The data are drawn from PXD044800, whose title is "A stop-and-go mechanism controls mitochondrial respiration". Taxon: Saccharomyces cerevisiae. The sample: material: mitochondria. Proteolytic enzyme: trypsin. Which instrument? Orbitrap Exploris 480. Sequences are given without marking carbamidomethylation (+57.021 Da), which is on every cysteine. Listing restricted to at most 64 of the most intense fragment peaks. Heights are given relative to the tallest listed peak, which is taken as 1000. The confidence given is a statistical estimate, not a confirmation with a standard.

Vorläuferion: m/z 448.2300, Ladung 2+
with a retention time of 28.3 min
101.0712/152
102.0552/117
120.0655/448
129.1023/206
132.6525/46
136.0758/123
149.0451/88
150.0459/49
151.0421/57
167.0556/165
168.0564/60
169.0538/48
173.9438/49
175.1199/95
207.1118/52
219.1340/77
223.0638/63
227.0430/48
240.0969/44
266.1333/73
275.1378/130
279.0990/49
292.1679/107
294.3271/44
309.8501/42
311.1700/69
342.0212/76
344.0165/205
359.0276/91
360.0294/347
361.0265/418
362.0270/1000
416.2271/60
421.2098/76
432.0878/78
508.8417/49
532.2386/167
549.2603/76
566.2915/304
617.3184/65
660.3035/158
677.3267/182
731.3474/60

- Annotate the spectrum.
  120.0655 y1; 219.1340 y2; 292.1679 b2; 421.2098 b3; 275.1378 b4²⁺; 677.3267 b5; 102.0552 y1-H2O; 532.2386 b4-NH3; 266.1333 b4-H2O²⁺; 660.3035 b5-NH3; 101.0712 imm(Q); 136.0758 imm(Y)

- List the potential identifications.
  KYEQQVT
P(correct): 98%
Other possibilities: none

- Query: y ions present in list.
  y1 and y2.

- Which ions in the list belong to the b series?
  b2, b3, b4 and b5.

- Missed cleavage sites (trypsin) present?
  Missed sites: 1, after K1.